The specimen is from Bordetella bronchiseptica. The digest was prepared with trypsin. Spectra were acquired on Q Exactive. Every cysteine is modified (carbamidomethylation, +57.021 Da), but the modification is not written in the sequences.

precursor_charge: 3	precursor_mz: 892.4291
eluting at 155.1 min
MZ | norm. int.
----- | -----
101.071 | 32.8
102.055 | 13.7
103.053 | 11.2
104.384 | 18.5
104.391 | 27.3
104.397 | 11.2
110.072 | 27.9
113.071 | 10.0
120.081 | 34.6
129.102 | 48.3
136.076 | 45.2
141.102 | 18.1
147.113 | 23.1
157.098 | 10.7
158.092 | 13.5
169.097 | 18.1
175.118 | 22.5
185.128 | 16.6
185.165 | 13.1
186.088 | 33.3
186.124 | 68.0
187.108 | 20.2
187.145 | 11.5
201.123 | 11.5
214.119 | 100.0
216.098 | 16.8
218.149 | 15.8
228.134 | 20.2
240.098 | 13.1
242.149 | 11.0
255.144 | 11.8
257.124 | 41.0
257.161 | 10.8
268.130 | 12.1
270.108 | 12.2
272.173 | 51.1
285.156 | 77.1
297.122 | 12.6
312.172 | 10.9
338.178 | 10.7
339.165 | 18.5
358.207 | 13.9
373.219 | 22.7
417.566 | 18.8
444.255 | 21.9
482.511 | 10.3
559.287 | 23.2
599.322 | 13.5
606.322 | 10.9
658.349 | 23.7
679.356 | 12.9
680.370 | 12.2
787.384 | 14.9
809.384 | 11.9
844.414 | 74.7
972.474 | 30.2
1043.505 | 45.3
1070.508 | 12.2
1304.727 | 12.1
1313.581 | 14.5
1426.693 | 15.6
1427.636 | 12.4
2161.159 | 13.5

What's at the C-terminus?
The residue is arginine (R).

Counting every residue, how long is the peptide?
Its length is 25 residues.

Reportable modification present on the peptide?
None.

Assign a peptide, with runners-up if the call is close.
1. NVALSYDQLNASNNQAQGEVDATPR (secure)

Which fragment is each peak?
{"b2": 214.119, "b3": 285.156, "y8": 844.414, "a2": 186.124, "y2": 272.173, "y10": 1043.505, "imm Y": 136.076, "internal-AQG": 257.124, "internal-NA": 186.088, "imm Q": 101.071, "y9": 972.474, "y6": 658.349, "y5": 559.287, "y3": 373.219, "y1": 175.118, "y4": 444.255, "internal-LN": 228.134, "internal-AL": 185.128, "y7": 787.384, "imm E": 102.055, "y1-NH3": 158.092, "b3-NH3": 268.130, "y2-NH3": 255.144, "internal-LS": 201.123, "internal-QL": 242.149, "a3": 257.161}

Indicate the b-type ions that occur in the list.
b2 and b3.

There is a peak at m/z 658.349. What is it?
m/z 658.349: y6, the last 6 residues (VDATPR), charge 1+.

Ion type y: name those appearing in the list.
y1, y2, y3, y4, y5, y6, y7, y8, y9 and y10.

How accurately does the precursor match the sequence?
The error is +2.7 ppm, given a calculated m/z of 892.4267.